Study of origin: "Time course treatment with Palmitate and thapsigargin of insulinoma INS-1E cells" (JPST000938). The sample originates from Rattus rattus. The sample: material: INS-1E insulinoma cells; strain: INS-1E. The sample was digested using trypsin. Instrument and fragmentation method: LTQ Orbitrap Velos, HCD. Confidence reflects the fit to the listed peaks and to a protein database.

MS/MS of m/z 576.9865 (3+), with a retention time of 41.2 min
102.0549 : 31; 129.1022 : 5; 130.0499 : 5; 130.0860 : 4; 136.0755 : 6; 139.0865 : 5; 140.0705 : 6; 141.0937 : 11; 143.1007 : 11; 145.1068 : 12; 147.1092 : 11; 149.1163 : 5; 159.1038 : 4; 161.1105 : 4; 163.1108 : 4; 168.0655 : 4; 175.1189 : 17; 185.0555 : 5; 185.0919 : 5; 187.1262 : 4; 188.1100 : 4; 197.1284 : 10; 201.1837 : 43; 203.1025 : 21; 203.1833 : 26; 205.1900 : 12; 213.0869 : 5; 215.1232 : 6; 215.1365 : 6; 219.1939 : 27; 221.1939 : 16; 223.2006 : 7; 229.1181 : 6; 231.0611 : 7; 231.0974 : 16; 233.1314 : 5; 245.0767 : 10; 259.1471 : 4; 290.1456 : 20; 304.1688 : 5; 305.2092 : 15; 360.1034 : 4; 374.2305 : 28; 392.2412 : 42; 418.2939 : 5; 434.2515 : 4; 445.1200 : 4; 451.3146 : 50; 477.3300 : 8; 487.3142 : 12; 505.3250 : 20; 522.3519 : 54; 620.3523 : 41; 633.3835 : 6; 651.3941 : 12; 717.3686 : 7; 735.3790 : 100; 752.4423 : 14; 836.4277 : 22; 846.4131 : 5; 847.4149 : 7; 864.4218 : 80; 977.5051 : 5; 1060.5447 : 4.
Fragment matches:
  451.3146 y1
  522.3519 y2
  651.3941 y3
  752.4423 y4
  392.2412 b1
  505.3250 b2
  620.3523 b3
  735.3790 b4
  864.4218 b5
  977.5051 b6
  633.3835 y3-H2O
  487.3142 b2-H2O
  717.3686 b4-H2O
  846.4131 b5-H2O
  1060.5447 b7-H2O
  477.3300 a2
  836.4277 a5
  197.1284 internal-IT-H2O
  203.1025 internal-TE-CO
  213.0869 internal-TE-H2O
  215.1365 internal-IT
  229.1181 internal-ID
  231.0611 internal-DD
  231.0974 internal-TE
  245.0767 internal-DE
  360.1034 internal-DDE
  102.0549 imm E
  305.2092 tag ion
Plausible peptides: {"[iTRAQ8plex]-SIDDEITEAK[iTRAQ8plex]": "high"}
PTMs: an iTRAQ 8-plex tag on the N-terminus and an iTRAQ 8-plex tag on K10 | Formula: C60[13C]14H125N17[15N]2O27 | Theoretical neutral mass: 1727.9403 Da | Explained intensity: 63% | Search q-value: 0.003 | Precursor neutral mass: 1727.938 Da | Stretches of unproven order: none